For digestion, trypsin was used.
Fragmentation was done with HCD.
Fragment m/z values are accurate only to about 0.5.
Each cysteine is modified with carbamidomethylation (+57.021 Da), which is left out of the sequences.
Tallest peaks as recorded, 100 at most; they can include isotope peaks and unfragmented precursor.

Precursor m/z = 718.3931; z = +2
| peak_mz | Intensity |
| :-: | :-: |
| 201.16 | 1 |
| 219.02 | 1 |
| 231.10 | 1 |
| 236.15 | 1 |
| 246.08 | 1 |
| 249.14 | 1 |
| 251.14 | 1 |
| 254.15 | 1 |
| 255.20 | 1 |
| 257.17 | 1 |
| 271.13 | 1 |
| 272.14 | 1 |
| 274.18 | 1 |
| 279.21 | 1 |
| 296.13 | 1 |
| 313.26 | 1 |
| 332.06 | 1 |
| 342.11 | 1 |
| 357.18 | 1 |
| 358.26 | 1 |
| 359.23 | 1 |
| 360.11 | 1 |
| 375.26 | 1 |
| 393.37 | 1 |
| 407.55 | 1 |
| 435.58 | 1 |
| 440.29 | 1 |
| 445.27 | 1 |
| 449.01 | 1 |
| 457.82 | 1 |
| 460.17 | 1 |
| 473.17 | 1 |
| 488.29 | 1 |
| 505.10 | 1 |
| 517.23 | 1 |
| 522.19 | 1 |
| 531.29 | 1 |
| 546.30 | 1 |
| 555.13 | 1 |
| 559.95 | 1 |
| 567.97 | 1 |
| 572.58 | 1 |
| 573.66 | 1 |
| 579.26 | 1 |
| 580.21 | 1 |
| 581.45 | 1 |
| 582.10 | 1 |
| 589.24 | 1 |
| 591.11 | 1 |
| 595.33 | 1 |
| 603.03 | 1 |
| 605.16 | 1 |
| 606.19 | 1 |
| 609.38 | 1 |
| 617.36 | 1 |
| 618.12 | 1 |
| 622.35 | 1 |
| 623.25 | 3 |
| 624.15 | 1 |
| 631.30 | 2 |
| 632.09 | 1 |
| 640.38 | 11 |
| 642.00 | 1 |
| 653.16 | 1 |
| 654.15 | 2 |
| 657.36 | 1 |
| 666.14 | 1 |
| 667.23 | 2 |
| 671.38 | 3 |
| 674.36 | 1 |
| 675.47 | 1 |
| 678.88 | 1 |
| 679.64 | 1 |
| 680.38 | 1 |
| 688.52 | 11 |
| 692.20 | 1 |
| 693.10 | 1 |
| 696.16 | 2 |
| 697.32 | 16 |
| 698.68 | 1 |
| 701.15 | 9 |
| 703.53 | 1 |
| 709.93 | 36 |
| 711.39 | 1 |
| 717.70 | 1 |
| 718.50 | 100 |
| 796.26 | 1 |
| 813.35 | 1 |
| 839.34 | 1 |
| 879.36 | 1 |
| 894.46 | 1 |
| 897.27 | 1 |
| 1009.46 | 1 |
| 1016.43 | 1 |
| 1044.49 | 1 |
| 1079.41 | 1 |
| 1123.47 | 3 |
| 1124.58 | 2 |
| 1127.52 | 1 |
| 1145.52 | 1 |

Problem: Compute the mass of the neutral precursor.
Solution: By the relation M = (m/z − 1.00728) × 2, M is 1434.772 Da.

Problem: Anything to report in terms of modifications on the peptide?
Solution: None.

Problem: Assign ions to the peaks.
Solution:
| m/z | ion |
|---|---|
| 257.17 | y2-NH3 |
| 274.18 | y2 |
| 296.13 | b2-NH3 |
| 313.26 | b2 |
| 358.26 | y3-NH3 |
| 623.25 | y5 |
| 624.15 | y5 13C |
| 640.38 | y12^2 |
| 667.23 | b7-NH3 |
| 796.26 | b8-NH3 |
| 1123.47 | y11 |
| 1124.58 | y11 13C |

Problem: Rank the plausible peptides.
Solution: RRGGGISETFTVR
Chance of being right: 99%
Other candidates: n/a

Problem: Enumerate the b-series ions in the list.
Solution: b2.

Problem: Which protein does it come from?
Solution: Large ribosomal subunit protein bL19 (rplS, O31742), residues 50 to 62.

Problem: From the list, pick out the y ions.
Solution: y2, y5, y11 and y12.